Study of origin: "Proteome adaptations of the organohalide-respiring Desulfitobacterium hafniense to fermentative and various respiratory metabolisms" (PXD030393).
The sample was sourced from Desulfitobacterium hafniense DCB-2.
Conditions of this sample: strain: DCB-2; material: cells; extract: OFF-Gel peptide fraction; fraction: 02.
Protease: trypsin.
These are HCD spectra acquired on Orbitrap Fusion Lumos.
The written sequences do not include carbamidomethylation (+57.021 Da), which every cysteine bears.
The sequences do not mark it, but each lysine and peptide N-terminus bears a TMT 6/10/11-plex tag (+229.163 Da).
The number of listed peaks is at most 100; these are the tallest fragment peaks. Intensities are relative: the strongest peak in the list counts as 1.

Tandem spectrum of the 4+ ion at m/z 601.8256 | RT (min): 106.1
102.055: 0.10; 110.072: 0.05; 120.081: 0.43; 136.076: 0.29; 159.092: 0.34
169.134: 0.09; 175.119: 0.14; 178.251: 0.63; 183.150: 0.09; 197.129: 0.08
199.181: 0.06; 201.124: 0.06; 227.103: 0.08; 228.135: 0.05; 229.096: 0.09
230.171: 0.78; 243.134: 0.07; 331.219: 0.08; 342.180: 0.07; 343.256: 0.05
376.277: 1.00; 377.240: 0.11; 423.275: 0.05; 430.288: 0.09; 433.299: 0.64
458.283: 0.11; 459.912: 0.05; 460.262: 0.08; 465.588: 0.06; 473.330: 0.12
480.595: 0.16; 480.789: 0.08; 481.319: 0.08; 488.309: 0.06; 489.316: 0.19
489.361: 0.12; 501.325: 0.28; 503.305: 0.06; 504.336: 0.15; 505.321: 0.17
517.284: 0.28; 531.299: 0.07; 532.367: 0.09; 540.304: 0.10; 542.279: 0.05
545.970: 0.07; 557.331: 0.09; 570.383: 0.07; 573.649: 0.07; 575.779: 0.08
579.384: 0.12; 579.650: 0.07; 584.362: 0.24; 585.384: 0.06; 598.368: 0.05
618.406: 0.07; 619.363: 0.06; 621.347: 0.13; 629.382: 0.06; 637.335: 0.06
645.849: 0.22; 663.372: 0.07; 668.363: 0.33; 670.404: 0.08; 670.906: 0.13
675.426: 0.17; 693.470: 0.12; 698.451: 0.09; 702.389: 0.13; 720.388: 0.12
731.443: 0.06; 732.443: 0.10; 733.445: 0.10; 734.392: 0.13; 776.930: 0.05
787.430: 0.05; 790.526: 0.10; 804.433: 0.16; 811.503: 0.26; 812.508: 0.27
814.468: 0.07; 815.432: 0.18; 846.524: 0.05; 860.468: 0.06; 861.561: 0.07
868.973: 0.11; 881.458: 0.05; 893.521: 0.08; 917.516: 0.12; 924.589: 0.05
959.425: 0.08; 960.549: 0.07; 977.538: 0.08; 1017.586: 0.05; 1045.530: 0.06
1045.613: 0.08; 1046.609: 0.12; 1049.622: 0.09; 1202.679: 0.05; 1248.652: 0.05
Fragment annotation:
376.28 y1
423.28 y5(2+)
480.79 y6(2+)
645.85 y9(2+)
702.39 y10(2+)
868.97 y12(2+)
579.65 y12(3+)
377.24 b1
540.30 b2
668.36 b3
815.43 b4
637.34 y9-17(2+)
120.08 Imm-F
136.08 Imm-Y
159.09 Imm-W
230.17 tag ion
Putative peptide: FYQFWINTDDRDVVK, probability 99%
Modifications: only the fixed ones; Formula: C107[13C]8H168N24[15N]2O30; Calculated monoisotopic mass: 2403.2629 Da; Mass error: +4.3 ppm; Bond coverage: 9 of 14; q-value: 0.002; Species: Desulfitobacterium hafniense; Order not shown by the fragments: N7-D9, R11-V14